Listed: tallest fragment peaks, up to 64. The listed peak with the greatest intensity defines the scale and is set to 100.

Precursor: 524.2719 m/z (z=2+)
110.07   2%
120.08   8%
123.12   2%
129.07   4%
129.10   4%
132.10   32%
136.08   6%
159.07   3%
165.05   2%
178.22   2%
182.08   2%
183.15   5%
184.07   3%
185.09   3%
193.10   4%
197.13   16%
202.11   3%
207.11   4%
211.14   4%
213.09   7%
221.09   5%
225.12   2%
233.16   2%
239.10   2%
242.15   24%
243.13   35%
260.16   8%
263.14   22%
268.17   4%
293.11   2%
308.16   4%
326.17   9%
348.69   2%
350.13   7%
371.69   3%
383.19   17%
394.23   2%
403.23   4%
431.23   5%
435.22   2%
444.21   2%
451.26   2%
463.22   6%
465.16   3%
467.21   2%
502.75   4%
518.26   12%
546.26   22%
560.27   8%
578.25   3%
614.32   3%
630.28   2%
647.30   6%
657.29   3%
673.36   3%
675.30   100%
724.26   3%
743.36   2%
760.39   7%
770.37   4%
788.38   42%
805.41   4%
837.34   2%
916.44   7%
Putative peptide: DPLGYEIQL - near certain
Mass error: +0.8 ppm; Bond coverage: 7 of 8; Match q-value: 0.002; Source protein: Nuclear pore complex protein Nup107 (NUP107, P57740); Taxon: Homo sapiens; Residues the ladder does not order: D1-P2
Ion assignments:
y1	132.10
Y immonium	136.08
internal-PL-CO	183.15
a2	185.09
internal-GY-CO	193.10
internal-PL	211.14
b2	213.09
internal-GY	221.09
y2-H2O	242.15
y2-NH3	243.13
y2	260.16
internal-PLG	268.17
internal-YE	293.11
b3-H2O	308.16
b3	326.17
internal-GYE	350.13
b4	383.19
internal-PLGY	431.23
internal-LGYE	463.22
a5	518.26
b5	546.26
internal-PLGYE	560.27
a6	647.30
b6-H2O	657.29
internal-PLGYEI	673.36
b6	675.30
a7	760.39
b7-H2O	770.37
b7	788.38
b8	916.44

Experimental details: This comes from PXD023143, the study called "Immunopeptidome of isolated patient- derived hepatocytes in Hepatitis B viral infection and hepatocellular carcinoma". Sample: Homo sapiens. The sample: extract: HLA-I bound peptides (immunoprecipitation). There was no protease digestion in this experiment. Instrument: Orbitrap Fusion Lumos (fragmentation by HCD).